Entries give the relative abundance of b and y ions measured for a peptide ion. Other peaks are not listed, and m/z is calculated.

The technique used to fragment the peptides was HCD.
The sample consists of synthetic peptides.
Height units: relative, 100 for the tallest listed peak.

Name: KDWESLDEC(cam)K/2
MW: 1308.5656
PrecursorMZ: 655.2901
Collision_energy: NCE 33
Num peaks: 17
147.113 28 y1
244.129 35 b2
307.143 100 y2
430.208 13 b3
436.186 37 y3
551.213 38 y4
559.251 12 b4
646.283 21 b5
664.297 20 y5
751.329 65 y6
759.367 9 b6
874.394 22 b7
880.372 33 y7
1003.437 12 b8
1066.451 49 y8
1163.467 7 b9
1181.478 54 y9

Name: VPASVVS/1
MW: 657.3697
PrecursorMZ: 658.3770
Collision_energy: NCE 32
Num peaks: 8
197.128 26 b2
205.118 8 y2
268.166 26 b3
355.198 93 b4
391.219 2 y4
454.266 100 b5
553.334 29 b6
559.309 24 y6

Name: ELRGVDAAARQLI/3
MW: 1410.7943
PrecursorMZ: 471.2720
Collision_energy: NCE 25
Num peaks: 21
132.102 42 y1
245.186 21 y2
300.695 2 y5^2+
335.680 4 b6^2+
336.214 7 y6^2+
371.198 13 b7^2+
371.732 2 y7^2+
399.235 2 b3
406.717 4 b8^2+
456.257 1 b4
520.286 11 b10^2+
529.346 14 y4
555.325 7 b5
584.315 82 b11^2+
600.383 62 y5
640.857 100 b12^2+
670.352 21 b6
671.420 27 y6
741.389 21 b7
812.426 4 b8
857.484 2 y8

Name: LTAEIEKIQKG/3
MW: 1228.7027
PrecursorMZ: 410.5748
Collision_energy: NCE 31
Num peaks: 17
204.134 78 y2
215.139 75 b2
286.176 4 b3
287.190 4 y5^2+
332.193 31 y3
408.253 53 y7^2+
415.219 16 b4
445.277 38 y4
472.774 60 y8^2+
508.293 100 y9^2+
558.817 87 y10^2+
573.372 56 y5
702.414 93 y6
785.440 11 b7
815.499 78 y7
944.541 44 y8
1015.578 5 y9

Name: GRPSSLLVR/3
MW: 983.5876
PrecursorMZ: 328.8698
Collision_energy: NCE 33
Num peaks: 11
175.119 85 y1
214.130 31 b2
243.127 2 b5^2+
274.187 66 y2
311.183 2 b3
387.271 100 y3
398.215 10 b4
485.247 42 b5
500.355 9 y4
587.388 2 y5
598.331 9 b6

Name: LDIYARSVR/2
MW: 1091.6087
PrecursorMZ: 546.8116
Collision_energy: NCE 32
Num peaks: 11
175.119 16 y1
229.118 8 b2
342.202 4 b3
361.219 2 y3
376.214 3 y6^2+
432.756 100 y7^2+
490.270 4 y8^2+
588.358 2 y5
751.421 2 y6
819.436 2 b7
918.504 4 b8

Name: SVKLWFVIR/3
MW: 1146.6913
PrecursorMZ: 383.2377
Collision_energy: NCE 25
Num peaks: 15
175.119 15 y1
187.108 11 b2
194.139 3 y3^2+
267.674 6 y4^2+
288.203 54 y2
307.687 5 b5^2+
315.203 2 b3
387.271 100 y3
481.303 37 y7^2+
530.837 5 y8^2+
534.340 50 y4
614.366 20 b5
720.419 19 y5
761.434 13 b6
833.503 17 y6

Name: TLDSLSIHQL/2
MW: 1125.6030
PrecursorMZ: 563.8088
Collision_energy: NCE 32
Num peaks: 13
132.102 5 y1
215.139 61 b2
260.160 9 y2
330.166 22 b3
397.219 87 y3
417.198 8 b4
498.261 9 b9^2+
510.303 16 y4
597.336 41 y5
710.420 15 y6
797.452 32 y7
912.479 100 y8
1025.563 3 y9

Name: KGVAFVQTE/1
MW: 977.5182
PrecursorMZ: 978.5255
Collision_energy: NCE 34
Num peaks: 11
148.060 7 y1
186.124 6 b2
249.108 6 y2
285.192 35 b3
356.229 55 b4
377.167 11 y3
503.298 100 b5
602.366 84 b6
623.304 3 y5
730.425 29 b7
831.472 12 b8

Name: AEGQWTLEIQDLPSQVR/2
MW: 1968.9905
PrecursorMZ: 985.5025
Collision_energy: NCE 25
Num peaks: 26
175.119 12 y1
201.087 9 b2
258.108 3 b3
274.187 6 y2
386.167 13 b4
402.246 2 y3
489.278 6 y4
572.246 12 b5
586.331 100 y5
673.294 8 b6
699.415 24 y6
786.378 9 b7
792.923 2 y13^2+
814.442 22 y7
856.952 1 y14^2+
915.421 13 b8
942.500 41 y8
1028.505 10 b9
1055.584 27 y9
1156.563 3 b10
1184.627 26 y10
1271.590 5 b11
1297.711 11 y11
1384.674 8 b12
1398.759 15 y12
1584.838 4 y13

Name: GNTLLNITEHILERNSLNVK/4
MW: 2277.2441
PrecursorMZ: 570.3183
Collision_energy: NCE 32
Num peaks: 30
147.113 12 y1
172.072 30 b2
246.181 5 y2
273.119 24 b3
358.208 2 y9^3+
360.224 2 y3
386.203 2 b4
415.746 2 y7^2+
441.589 8 y11^3+
480.267 2 y8^2+
484.604 2 y12^3+
518.286 16 y13^3+
536.809 11 y9^2+
555.981 16 y14^3+
560.340 2 y5
593.351 15 y10^2+
593.995 37 y15^3+
631.690 58 y16^3+
661.881 29 y11^2+
669.385 19 y17^3+
678.364 7 b18^3+
703.067 5 y18^3+
711.387 2 b19^3+
726.414 27 b7
776.926 100 y13^2+
830.484 2 y7
833.468 38 y14^2+
890.489 50 y15^2+
947.031 23 y16^2+
1072.611 5 y9